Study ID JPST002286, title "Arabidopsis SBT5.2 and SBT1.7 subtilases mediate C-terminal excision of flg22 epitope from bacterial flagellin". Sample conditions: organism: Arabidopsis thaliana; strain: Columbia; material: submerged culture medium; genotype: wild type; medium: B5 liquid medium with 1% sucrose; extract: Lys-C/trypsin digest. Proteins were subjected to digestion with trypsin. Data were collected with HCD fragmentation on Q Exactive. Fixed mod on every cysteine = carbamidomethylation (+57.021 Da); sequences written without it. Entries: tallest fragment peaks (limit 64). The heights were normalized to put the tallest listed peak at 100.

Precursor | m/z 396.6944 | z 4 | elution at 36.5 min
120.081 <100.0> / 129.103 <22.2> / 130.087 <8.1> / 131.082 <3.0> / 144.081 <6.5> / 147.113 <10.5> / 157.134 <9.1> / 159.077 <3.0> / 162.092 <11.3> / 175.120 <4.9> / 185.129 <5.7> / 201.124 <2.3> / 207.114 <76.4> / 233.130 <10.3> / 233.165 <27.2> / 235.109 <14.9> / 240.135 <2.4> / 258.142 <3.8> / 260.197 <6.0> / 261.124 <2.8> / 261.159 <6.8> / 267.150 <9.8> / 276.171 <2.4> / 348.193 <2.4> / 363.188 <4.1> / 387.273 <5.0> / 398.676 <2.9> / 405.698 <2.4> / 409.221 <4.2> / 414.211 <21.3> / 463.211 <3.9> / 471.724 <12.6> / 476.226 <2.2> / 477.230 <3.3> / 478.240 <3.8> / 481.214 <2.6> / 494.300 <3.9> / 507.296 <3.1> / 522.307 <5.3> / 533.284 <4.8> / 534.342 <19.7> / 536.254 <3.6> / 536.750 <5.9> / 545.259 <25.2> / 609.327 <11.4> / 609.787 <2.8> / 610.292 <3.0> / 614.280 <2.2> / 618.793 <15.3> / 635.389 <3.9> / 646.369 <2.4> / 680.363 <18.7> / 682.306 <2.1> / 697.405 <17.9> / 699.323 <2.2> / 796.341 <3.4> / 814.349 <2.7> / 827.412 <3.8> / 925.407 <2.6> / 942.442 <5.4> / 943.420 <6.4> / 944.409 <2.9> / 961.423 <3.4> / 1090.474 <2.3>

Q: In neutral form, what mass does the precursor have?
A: First m/z − 1.00728, then × 4: 1582.748 Da.

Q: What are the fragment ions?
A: 147.113 -> y1 +K, 363.188 -> y3 +SE, 477.230 -> y4 +N, 827.412 -> y7 +GRH, 414.211 -> y7++, 942.442 -> y8 +D, 471.724 -> y8++, 545.259 -> y9++ +F, 618.793 -> y10++ +F, 235.109 -> b2 +SF, 348.193 -> b3 +L, 129.103 -> y1-H2O, 130.087 -> y1-NH3, 258.142 -> y2-H2O, 405.698 -> y7-NH3++, 925.407 -> y8-NH3, 463.211 -> y8-NH3++, 536.254 -> y9-H2O++, 536.750 -> y9-NH3++, 609.787 -> y10-H2O++, 207.114 -> a2, 233.165 -> int(FL-CO), 261.159 -> int(FL), 476.226 -> int(FDGR), 120.081 -> Imm-F, 610.292 -> y10-H2O++ M+1

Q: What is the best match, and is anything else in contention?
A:
- SFLFFDGRHNSEK: confident, 99%

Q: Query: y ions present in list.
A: y1, y3, y4, y7, y8, y9 and y10.

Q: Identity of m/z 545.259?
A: m/z 545.259, ion y9++, the last 9 residues (FDGRHNSEK), charge 2+.

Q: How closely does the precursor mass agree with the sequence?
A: m/z calculated: 396.6955. Resulting error: -2.7 ppm.